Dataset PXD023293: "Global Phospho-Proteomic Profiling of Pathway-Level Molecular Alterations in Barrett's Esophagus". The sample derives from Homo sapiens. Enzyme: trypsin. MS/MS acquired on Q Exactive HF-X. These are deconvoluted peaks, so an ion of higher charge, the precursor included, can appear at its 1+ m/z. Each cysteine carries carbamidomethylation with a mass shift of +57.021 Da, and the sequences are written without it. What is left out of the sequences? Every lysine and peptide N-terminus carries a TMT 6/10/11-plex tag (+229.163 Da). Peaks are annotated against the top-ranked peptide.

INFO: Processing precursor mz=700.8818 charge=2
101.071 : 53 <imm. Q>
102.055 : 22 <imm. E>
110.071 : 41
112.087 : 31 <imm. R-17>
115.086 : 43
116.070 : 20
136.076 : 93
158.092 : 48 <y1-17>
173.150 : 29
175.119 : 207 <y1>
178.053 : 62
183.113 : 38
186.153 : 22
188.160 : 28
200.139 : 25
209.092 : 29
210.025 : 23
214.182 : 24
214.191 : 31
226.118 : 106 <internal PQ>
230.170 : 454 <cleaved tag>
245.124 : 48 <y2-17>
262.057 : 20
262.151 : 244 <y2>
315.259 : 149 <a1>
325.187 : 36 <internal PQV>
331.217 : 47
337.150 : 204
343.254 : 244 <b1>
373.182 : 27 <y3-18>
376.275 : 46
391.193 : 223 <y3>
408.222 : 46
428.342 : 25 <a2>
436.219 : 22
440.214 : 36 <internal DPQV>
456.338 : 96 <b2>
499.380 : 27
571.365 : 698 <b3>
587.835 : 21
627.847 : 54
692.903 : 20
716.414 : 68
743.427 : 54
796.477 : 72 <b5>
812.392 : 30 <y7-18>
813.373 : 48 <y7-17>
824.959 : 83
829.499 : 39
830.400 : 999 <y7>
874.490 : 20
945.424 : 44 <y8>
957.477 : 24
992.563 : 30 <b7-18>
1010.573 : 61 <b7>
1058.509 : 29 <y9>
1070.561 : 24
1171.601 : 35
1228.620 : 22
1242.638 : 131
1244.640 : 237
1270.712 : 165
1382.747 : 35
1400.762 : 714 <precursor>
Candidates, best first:
1) LIDPQVDESR (99%)
Formula: C57[13C]4H102N15[15N]O21
Mass error: -1.4 ppm
Share of listed intensity explained: 71%
Measured neutral mass: 1399.749 Da
Order not shown by the fragments: P4-Q5, V6-D7